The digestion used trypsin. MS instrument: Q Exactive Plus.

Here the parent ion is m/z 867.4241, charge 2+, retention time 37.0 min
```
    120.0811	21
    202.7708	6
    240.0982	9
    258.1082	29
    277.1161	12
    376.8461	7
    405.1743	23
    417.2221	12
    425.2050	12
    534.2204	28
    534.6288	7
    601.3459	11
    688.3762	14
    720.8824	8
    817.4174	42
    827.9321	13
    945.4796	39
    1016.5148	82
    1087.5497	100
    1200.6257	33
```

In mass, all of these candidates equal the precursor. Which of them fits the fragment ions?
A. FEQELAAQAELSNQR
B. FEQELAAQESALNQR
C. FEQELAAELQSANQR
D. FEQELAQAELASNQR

B, sequence FEQELAAQESALNQR. The matched b and y ions number 9 for A, 11 for B, 8 for C and 9 for D.

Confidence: 99%
Peak labels:
m/z 417.2221: y3
m/z 601.3459: y5
m/z 688.3762: y6
m/z 817.4174: y7
m/z 945.4796: y8
m/z 1016.5148: y9
m/z 1087.5497: y10
m/z 1200.6257: y11
m/z 277.1161: b2
m/z 405.1743: b3
m/z 534.2204: b4
m/z 240.0982: internal EQ-H2O
m/z 258.1082: internal EQ
m/z 120.0811: imm. F